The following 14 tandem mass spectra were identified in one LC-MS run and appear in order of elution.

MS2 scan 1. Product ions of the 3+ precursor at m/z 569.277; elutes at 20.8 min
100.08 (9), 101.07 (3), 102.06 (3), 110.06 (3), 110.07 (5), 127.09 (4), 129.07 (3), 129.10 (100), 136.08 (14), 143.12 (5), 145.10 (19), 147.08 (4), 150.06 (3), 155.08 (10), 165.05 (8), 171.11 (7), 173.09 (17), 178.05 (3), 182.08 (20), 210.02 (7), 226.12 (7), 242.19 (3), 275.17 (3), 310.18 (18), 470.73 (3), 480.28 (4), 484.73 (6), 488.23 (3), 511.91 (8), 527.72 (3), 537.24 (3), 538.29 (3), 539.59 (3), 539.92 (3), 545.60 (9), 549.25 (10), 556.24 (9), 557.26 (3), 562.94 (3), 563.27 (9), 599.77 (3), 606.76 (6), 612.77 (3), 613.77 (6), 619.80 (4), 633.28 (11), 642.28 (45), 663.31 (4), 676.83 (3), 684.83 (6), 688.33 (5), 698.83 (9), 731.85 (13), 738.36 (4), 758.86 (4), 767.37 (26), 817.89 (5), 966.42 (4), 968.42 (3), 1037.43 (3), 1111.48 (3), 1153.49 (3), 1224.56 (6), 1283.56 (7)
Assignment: ATASHRNTEEEGLKY
Assignment confidence: 99%
Also possible: none found
Explained intensity: 57%
Assignments:
ion	m/z
immonium E	102.06
immonium H	110.07
immonium Y	136.08
int(GL-CO)	143.12
a2	145.10
y2-NH3 2+	147.08
b2-H2O	155.08
int(GL)	171.11
b2	173.09
y1	182.08
b3-H2O	226.12
int(LK)	242.19
y2	310.18
y4	480.28
b9 2+	484.73
y13 3+	511.91
y14 3+	545.60
b10 2+	549.25
p-H2O 3+	563.27
b11 2+	613.77
y10 2+	619.80
b12-H2O 2+	633.28
b12 2+	642.28
y11 2+	688.33
b13 2+	698.83
y12 2+	731.85
b7	738.36
y13 2+	767.37
y14 2+	817.89
b12	1283.56

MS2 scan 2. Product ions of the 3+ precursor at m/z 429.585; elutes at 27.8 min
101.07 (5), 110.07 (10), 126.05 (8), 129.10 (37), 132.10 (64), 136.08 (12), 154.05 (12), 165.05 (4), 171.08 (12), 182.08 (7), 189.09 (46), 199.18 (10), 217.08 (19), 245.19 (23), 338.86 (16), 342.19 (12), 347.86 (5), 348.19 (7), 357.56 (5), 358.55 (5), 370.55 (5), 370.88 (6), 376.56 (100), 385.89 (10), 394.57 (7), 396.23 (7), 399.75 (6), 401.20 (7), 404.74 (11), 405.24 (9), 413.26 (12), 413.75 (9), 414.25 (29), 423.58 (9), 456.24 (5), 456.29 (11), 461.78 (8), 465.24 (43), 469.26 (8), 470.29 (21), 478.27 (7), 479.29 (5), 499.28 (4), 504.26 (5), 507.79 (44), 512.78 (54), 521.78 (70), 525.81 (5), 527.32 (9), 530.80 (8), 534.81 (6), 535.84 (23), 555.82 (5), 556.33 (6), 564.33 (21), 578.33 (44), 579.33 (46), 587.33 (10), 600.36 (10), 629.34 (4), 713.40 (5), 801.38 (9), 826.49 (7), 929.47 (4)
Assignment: SEQRKGDKILL
Assignment confidence: 99%
Also possible: none found
Explained intensity: 44%
Assignments:
ion	m/z
immonium Q	101.07
y1	132.10
a2	189.09
b2	217.08
y2	245.19
y9 3+	357.56
b7 2+	401.20
int(QRK)	413.26
p-H2O 3+	423.58
b8-H2O 2+	456.24
b8 2+	465.24
b9-H2O 2+	512.78
b9 2+	521.78
y9-NH3 2+	527.32
y9 2+	535.84
b10 2+	578.33
y10 2+	600.36
b5	629.34
b7	801.38

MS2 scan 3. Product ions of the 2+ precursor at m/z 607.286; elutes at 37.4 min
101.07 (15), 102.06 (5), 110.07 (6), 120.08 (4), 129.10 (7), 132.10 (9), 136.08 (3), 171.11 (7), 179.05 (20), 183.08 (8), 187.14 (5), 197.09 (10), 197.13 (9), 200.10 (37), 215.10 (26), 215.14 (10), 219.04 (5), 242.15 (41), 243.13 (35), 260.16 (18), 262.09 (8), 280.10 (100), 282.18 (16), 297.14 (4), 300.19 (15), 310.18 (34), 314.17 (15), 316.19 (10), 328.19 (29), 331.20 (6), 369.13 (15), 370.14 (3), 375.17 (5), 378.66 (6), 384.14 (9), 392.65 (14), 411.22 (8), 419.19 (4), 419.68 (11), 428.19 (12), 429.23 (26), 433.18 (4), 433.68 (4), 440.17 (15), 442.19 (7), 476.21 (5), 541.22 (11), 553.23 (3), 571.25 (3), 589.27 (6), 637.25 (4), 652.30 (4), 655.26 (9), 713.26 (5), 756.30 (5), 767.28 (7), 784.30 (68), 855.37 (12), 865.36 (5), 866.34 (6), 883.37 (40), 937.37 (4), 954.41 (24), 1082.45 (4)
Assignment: AC(+57.02)HATNEVAQL
Assignment confidence: 99%
Also possible: none found
Explained intensity: 45%
Assignments:
ion	m/z
immonium Q	101.07
immonium E	102.06
immonium H	110.07
y1	132.10
y2-H2O	242.15
y2-NH3	243.13
y2	260.16
y3-NH3	314.17
y3	331.20
b3	369.13
b7-NH3 2+	384.14
b7 2+	392.65
b8-H2O 2+	433.18
b8-NH3 2+	433.68
b4	440.17
b8 2+	442.19
b5	541.22
b6-H2O	637.25
b6	655.26
a7	756.30
b7-NH3	767.28
b7	784.30
b8-H2O	865.36
b8-NH3	866.34
b8	883.37
b9-NH3	937.37
b9	954.41

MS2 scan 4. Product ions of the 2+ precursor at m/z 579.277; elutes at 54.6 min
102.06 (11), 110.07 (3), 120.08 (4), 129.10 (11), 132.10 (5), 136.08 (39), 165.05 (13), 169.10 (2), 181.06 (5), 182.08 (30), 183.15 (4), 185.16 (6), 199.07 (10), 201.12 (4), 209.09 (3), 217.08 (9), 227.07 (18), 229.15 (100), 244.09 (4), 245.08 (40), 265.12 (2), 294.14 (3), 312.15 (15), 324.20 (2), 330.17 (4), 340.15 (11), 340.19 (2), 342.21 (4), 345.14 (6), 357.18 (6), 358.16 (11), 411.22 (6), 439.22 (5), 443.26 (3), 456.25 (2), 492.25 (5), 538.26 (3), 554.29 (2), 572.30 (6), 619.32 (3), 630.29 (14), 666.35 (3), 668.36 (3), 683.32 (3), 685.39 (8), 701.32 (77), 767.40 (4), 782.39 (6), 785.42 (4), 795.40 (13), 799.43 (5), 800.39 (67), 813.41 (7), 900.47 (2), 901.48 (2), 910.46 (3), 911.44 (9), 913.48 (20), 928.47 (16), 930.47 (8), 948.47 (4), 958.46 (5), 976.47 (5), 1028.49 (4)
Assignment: EDIVAREYY
Assignment confidence: 99%
Also possible: none found
Explained intensity: 57%
Assignments:
ion	m/z
a1	102.06
immonium Y	136.08
y1	182.08
a2	217.08
b2-H2O	227.07
b2	245.08
a3	330.17
b3-H2O	340.15
y2	345.14
b3	358.16
b4-H2O	439.22
int(VARE)	456.25
y4	630.29
b6-H2O	666.35
y5	701.32
a7	785.42
b7-H2O	795.40
y6	800.39
b7	813.41
y7	913.48
a8	948.47
b8-H2O	958.46
b8	976.47
y8	1028.49

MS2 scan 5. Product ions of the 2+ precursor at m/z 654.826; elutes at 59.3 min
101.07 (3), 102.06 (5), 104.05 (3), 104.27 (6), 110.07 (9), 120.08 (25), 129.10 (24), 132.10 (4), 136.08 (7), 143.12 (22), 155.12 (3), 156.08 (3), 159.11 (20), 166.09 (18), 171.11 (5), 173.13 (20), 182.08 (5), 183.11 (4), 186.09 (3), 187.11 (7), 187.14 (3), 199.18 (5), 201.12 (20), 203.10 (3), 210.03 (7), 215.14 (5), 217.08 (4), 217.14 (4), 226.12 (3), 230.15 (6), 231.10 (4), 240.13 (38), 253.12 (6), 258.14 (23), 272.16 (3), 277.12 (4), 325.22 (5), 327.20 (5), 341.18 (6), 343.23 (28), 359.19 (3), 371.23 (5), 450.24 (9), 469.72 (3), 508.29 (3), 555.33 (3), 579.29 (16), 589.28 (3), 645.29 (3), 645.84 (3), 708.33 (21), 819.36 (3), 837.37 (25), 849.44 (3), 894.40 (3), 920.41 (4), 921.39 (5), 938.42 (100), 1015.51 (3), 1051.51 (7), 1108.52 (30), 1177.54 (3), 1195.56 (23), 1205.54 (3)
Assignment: LSGITEEERQF
Assignment confidence: 99%
Also possible: none found
Explained intensity: 76%
Assignments:
ion	m/z
immonium Q	101.07
immonium E	102.06
immonium F	120.08
int(GI-CO)	143.12
y1	166.09
int(GI)	171.11
a2	173.13
b2-H2O	183.11
int(IT-CO)	187.14
b2	201.12
int(TE-CO)	203.10
int(IT)	215.14
a3	230.15
int(TE)	231.10
b3-H2O	240.13
b3	258.14
int(GIT)	272.16
y2-NH3	277.12
a4	343.23
int(SGIT)	359.19
b4	371.23
y3	450.24
y7 2+	469.72
y4	579.29
y10-H2O 2+	589.28
y5	708.33
y6-H2O	819.36
y6	837.37
y7-H2O	920.41
y7-NH3	921.39
y7	938.42
b9	1015.51
y8	1051.51
y9	1108.52
y10-H2O	1177.54
y10	1195.56

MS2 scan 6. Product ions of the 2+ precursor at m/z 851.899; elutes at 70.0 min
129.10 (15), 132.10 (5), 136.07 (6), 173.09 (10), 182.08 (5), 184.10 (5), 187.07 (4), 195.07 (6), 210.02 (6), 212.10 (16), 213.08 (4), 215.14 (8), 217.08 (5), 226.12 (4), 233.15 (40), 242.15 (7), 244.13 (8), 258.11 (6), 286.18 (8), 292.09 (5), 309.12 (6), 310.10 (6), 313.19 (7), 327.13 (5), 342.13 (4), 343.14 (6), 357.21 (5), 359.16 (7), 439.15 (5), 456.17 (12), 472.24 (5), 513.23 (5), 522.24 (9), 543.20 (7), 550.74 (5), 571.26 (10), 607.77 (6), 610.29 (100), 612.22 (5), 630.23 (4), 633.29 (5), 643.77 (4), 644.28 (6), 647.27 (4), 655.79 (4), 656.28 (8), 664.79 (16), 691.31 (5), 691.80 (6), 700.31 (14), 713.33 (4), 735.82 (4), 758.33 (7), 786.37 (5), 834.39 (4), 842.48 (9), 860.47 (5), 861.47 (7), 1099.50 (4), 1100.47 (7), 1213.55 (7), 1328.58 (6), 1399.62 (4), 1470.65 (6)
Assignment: NPDESSKPNMIDAATL
Assignment confidence: 99%
Also possible: none found
Explained intensity: 54%
Assignments:
ion	m/z
int(DA)	187.07
b2	212.10
y2-H2O	215.14
int(ES)	217.08
int(AAT-H2O)	226.12
y2	233.15
int(AAT)	244.13
int(DAA)	258.11
y3-H2O	286.18
b3-H2O	309.12
b3-NH3	310.10
int(SKP)	313.19
b3	327.13
int(PNM)	343.14
y4-H2O	357.21
int(DAAT)	359.16
b4-NH3	439.15
b4	456.17
y5-H2O	472.24
b5	543.20
b10 2+	550.74
int(PNMID)	571.26
b6-H2O	612.22
b6	630.23
b12-H2O 2+	655.79
b12-NH3 2+	656.28
b12 2+	664.79
b13-H2O 2+	691.31
b13-NH3 2+	691.80
b13 2+	700.31
b14 2+	735.82
b7	758.33
b15 2+	786.37
b10	1100.47
b11	1213.55
b12	1328.58
b13	1399.62
b14	1470.65

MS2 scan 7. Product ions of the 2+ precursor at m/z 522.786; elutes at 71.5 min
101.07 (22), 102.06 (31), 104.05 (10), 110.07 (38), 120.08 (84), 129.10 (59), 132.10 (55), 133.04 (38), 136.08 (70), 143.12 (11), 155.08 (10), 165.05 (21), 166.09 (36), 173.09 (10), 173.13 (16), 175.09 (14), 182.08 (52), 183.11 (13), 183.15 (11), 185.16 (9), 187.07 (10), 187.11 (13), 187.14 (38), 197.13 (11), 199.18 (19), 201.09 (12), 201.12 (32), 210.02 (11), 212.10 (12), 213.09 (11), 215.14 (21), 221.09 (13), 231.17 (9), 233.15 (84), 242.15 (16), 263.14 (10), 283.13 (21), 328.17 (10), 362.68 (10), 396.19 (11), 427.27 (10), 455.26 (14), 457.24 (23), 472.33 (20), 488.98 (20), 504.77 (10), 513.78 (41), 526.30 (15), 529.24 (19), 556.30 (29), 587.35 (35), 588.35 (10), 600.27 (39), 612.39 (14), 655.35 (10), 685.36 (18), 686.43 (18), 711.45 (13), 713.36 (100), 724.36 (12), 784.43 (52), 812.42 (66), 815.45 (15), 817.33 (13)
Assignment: QTEVDALRL
Assignment confidence: 98%
Also possible: none found
Explained intensity: 18%
Assignments:
ion	m/z
a1	101.07
immonium E	102.06
y1	132.10
b2-H2O	212.10
b2-NH3	213.09
b8 2+	457.24
y4	472.33
p-H2O 2+	513.78
y5	587.35
y6	686.43
y7	815.45

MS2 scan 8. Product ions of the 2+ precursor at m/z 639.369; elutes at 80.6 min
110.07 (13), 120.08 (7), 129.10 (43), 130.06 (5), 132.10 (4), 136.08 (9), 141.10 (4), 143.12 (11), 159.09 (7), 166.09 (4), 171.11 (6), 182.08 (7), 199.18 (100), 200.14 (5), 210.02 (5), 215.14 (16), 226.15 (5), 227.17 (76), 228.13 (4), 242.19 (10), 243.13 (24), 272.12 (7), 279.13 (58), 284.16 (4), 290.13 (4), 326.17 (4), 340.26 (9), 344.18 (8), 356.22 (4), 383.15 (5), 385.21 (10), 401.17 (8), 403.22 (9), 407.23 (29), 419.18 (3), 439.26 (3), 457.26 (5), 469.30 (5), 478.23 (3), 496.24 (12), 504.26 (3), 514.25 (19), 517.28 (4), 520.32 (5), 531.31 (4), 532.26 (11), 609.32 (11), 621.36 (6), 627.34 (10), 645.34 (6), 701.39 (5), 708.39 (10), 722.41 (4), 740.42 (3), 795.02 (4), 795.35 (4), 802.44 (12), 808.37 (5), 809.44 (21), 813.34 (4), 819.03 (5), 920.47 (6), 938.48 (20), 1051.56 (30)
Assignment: LIIETSTIKPY
Assignment confidence: 99%
Also possible: none found
Explained intensity: 64%
Assignments:
ion	m/z
immonium Y	136.08
y1	182.08
a2	199.18
int(TI)	215.14
int(KP)	226.15
b2	227.17
int(IK)	242.19
int(IE)	243.13
int(TST-H2O)	272.12
y2	279.13
int(TST)	290.13
int(IET-H2O)	326.17
b3	340.26
int(IET)	344.18
int(TSTI)	403.22
y3	407.23
int(ETST)	419.18
int(IIET)	457.26
b4	469.30
y9-H2O 2+	517.28
y4	520.32
y5	621.36
y6	708.39
b7-H2O	740.42
y7	809.44
y8-H2O	920.47
y8	938.48
y9	1051.56

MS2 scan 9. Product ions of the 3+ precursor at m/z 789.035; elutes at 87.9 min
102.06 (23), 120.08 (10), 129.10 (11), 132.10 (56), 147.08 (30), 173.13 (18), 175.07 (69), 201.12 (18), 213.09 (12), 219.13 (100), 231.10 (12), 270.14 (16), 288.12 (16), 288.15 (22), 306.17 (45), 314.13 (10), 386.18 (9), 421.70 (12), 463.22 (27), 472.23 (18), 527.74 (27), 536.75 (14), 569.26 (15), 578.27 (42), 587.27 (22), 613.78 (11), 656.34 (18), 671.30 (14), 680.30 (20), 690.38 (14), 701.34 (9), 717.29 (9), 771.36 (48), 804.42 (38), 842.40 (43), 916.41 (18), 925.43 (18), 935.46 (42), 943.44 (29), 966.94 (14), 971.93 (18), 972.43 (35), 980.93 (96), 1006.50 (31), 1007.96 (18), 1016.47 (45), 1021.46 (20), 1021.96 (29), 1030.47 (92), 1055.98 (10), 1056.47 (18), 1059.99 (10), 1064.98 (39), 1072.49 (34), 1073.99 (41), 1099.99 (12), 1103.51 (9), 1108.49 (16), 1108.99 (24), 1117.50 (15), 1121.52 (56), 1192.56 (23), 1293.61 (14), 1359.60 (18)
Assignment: QRELEDATETADAMNREVSSL
Assignment confidence: 99%
Also possible: none found
Explained intensity: 87%
Assignments:
ion	m/z
immonium E	102.06
y1	132.10
int(SS-CO)	147.08
int(SS)	175.07
y2-H2O	201.12
int(TE-H2O)	213.09
y2	219.13
int(TE)	231.10
int(DAT)	288.12
y3-H2O	288.15
y3	306.17
b6 2+	386.18
b7 2+	421.70
b8-H2O 2+	463.22
b8 2+	472.23
b9-H2O 2+	527.74
b9 2+	536.75
b10-H2O 2+	578.27
b10 2+	587.27
b11-H2O 2+	613.78
b5	656.34
b12-H2O 2+	671.30
b12 2+	680.30
y6	690.38
b6	771.36
y7	804.42
b7	842.40
b16 2+	916.41
b8-H2O	925.43
y8	935.46
b8	943.44
b17-H2O 2+	971.93
b17-NH3 2+	972.43
b17 2+	980.93
y9	1006.50
b18-H2O 2+	1021.46
b18-NH3 2+	1021.96
b18 2+	1030.47
b19-H2O 2+	1064.98
b9	1072.49
b19 2+	1073.99
y10-H2O	1103.51
b20-H2O 2+	1108.49
b20-NH3 2+	1108.99
b20 2+	1117.50
y10	1121.52
y11	1192.56
y12	1293.61
b12	1359.60

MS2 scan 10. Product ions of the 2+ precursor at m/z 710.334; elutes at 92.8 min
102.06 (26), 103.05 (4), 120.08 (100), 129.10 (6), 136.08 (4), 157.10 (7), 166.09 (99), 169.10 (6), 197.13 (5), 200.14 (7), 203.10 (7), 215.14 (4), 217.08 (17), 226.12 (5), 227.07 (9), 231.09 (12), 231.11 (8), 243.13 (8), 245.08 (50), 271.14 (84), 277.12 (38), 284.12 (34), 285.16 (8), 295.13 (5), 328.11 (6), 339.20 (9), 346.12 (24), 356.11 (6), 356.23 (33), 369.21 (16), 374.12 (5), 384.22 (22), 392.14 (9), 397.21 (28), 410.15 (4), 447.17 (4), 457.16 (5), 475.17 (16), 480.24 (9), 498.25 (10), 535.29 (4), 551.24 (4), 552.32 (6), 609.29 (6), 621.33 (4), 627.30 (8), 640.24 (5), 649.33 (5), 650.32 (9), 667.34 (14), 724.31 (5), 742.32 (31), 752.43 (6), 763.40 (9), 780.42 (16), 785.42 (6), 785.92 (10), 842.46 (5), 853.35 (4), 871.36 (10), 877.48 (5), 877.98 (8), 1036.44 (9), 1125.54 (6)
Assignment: VGNLPADITEDEF
Assignment confidence: 99%
Also possible: none found
Explained intensity: 80%
Assignments:
ion	m/z
immonium E	102.06
immonium F	120.08
a2	129.10
b2	157.10
y1	166.09
int(PA)	169.10
int(IT-H2O)	197.13
int(IT)	215.14
int(ED-CO)	217.08
int(ED-H2O)	227.07
int(ED)	245.08
b3	271.14
y2-H2O	277.12
int(PAD)	284.12
int(GNL)	285.16
y2	295.13
int(TED-H2O)	328.11
int(TED)	346.12
int(EDE-H2O)	356.11
a4	356.23
int(EDE)	374.12
b4	384.22
y3-H2O	392.14
int(LPAD)	397.21
y3	410.15
int(TEDE)	475.17
int(PADIT)	498.25
b6-NH3	535.29
b6	552.32
int(PADITE)	627.30
y5	640.24
b7-H2O	649.33
b7-NH3	650.32
b7	667.34
a8	752.43
b8-NH3	763.40
b8	780.42
y9	1036.44
b11	1125.54

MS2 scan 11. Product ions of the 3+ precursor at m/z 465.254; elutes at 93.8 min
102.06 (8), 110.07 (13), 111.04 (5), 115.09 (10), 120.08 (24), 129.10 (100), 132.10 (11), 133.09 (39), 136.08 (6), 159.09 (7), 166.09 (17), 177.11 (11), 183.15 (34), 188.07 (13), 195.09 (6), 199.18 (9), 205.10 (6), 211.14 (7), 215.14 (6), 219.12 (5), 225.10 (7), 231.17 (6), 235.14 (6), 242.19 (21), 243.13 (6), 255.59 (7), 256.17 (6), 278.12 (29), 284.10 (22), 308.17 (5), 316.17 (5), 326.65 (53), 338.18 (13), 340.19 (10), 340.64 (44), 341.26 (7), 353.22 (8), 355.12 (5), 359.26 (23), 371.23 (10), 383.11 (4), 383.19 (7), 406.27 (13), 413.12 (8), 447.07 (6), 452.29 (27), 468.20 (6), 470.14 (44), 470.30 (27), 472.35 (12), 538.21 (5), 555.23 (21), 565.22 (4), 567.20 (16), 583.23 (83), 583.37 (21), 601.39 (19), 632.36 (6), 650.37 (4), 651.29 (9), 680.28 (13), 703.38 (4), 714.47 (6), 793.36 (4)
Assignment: DC(+57.02)HGLPIEIKVL
Assignment confidence: 99%
Also possible: none found
Explained intensity: 41%
Assignments:
ion	m/z
immonium E	102.06
immonium H	110.07
y1	132.10
y2	231.17
int(HGL)	308.17
int(PIE)	340.19
b6 2+	340.64
y3-H2O	341.26
int(EIK-H2O)	353.22
int(C(+57.02)HG)	355.12
y3	359.26
int(EIK)	371.23
y7 2+	406.27
b3	413.12
int(C(+57.02)HGL)	468.20
b4	470.14
int(EIKV)	470.30
y4	472.35
a5	555.23
b5-H2O	565.22
b5	583.23
y5	601.39
b6	680.28
y6	714.47

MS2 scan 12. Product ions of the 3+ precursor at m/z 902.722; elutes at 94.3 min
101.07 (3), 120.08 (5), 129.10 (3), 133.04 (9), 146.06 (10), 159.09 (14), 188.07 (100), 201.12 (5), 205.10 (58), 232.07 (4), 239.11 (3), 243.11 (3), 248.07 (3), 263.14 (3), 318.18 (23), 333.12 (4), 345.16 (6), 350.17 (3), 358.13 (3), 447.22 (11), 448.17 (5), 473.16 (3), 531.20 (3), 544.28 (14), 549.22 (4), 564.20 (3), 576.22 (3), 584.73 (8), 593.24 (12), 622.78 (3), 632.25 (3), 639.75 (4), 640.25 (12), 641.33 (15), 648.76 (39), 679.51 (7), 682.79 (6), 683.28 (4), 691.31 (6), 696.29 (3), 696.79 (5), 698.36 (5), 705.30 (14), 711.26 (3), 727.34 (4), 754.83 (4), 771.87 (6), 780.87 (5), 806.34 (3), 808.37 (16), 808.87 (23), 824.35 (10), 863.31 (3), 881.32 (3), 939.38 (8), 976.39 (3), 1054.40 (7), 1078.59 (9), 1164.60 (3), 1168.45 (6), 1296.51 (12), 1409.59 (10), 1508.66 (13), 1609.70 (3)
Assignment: SC(+57.02)C(+57.02)RFLDDNQIVTSSGDTTC(+57.02)ALW
Assignment confidence: 99%
Also possible: none found
Explained intensity: 51%
Assignments:
ion	m/z
immonium Q	101.07
immonium F	120.08
immonium C(cam)	133.04
immonium W	159.09
int(VT)	201.12
y1	205.10
int(C(+57.02)A)	232.07
int(NQ)	243.11
b2	248.07
y2	318.18
int(TC(+57.02)A)	333.12
int(C(+57.02)AL)	345.16
int(DNQ)	358.13
int(DDNQ)	473.16
b4	564.20
b9-NH3 2+	576.22
b9 2+	584.73
b10-H2O 2+	639.75
b10-NH3 2+	640.25
b10 2+	648.76
b11-H2O 2+	696.29
b11-NH3 2+	696.79
b11 2+	705.30
b12 2+	754.83
b6-H2O	806.34
b6	824.35
b7	939.38
b8	1054.40
b9	1168.45
b10	1296.51
b11	1409.59
b12	1508.66
b13	1609.70

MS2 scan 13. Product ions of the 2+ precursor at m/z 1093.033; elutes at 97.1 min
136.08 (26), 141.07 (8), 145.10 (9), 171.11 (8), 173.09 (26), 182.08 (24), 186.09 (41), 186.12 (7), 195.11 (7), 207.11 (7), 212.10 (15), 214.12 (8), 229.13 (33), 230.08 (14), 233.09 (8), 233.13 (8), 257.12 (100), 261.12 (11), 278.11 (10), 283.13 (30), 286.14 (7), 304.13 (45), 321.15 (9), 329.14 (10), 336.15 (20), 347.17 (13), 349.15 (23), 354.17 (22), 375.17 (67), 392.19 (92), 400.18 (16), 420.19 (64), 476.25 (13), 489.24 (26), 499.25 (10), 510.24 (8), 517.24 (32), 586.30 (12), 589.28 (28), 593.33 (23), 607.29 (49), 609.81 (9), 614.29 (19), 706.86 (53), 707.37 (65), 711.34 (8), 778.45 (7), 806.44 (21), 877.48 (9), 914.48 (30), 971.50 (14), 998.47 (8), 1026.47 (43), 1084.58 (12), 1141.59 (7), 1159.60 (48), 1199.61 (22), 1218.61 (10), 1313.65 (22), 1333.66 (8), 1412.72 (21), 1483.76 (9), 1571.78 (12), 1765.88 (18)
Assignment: GGAAYPPPPSMPPIGLDNVATY
Assignment confidence: 90%
Also possible: none found
Explained intensity: 54%
Assignments:
ion	m/z
immonium Y	136.08
y1	182.08
b3	186.09
a4	229.13
b4	257.12
y2	283.13
int(GLD)	286.14
int(DNV)	329.14
y3-H2O	336.15
a5	392.19
int(GLDN)	400.18
b5	420.19
int(PPPPS)	476.25
a6	489.24
int(PPPSM)	510.24
b6	517.24
a7	586.30
int(PPIGLD)	593.33
int(PPPPSM)	607.29
b7	614.29
b8	711.34
a11	998.47
b11	1026.47
y11-H2O	1141.59
y11	1159.60
b14	1333.66
y15	1571.78
y17	1765.88

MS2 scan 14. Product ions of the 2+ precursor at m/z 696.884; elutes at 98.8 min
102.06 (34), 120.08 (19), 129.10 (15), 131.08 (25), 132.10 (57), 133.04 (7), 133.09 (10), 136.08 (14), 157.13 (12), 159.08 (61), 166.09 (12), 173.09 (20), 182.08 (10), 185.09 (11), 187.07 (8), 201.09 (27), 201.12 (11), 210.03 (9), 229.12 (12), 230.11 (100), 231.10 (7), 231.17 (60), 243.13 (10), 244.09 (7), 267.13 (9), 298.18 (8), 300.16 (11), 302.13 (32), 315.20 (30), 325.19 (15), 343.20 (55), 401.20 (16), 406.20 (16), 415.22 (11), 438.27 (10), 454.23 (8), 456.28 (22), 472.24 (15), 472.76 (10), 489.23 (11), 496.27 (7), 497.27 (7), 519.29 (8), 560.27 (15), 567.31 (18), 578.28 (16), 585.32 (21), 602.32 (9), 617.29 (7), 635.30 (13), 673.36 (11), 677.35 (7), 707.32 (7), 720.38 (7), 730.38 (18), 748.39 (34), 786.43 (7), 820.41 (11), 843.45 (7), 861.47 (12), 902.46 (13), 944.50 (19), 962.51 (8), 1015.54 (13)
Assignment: SAAILEYLTAEVL
Assignment confidence: 99%
Also possible: none found
Explained intensity: 70%
Assignments:
ion	m/z
immonium E	102.06
a2	131.08
y1	132.10
immonium Y	136.08
b2	159.08
int(TA)	173.09
int(AE)	201.09
int(EV-CO)	201.12
int(EV)	229.12
b3	230.11
y2	231.17
int(LE)	243.13
int(AEV)	300.16
int(TAE)	302.13
a4	315.20
b4-H2O	325.19
b4	343.20
int(TAEV)	401.20
int(LEY)	406.20
int(LTAE)	415.22
b5-H2O	438.27
b5	456.28
b6-H2O	567.31
b6	585.32
b7-H2O	730.38
b7	748.39
b8-H2O	843.45
b8	861.47
b9-H2O	944.50
b9	962.51
b10-H2O	1015.54

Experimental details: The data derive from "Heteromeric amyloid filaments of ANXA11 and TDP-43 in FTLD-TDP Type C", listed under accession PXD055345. This one is from Homo sapiens. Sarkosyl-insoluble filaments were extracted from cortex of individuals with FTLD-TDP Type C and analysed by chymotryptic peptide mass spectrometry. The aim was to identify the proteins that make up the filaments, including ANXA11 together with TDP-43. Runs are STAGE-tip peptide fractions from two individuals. Sample details: material: prefrontal cortex, sarkosyl-insoluble filament extract; clinical group: FTLD-TDP type C; extract: sarkosyl-insoluble, chymotrypsin digest; fraction: 1. For digestion, chymotrypsin was used. Instrument = Q Exactive Plus; fragmentation = HCD.